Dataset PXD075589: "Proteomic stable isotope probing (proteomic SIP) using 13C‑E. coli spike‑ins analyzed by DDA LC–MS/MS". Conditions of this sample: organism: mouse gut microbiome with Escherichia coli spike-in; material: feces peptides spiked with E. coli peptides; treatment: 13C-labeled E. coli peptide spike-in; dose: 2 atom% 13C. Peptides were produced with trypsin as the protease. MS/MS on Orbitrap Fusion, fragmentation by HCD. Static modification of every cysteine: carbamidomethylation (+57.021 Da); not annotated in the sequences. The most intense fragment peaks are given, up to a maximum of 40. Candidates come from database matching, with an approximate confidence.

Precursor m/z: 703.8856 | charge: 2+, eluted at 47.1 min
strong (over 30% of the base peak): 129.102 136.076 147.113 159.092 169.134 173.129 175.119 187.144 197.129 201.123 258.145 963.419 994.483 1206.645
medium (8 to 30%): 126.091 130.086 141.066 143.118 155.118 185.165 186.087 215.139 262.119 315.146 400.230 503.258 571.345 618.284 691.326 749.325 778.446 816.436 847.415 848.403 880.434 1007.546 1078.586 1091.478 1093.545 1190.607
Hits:
#1 TVGAATQGLANYLK: 90%
PTMs: none; Monoisotopic mass: 1405.7565 Da; Intensity explained: 35%; Cleavages seen: 6 of 13; Measured neutral mass: 1405.757 Da; Specificity: one end was not made by the enzyme
Explained peaks:
- 173.129: a2
- 136.076: Y immonium
- 1206.645: y12
- 129.102: y1-H2O
- 201.123: b2
- 147.113: y1
- 258.145: b3
- 1007.546: y9
- 778.446: y7
- 1078.586: y10
- 130.086: y1-NH3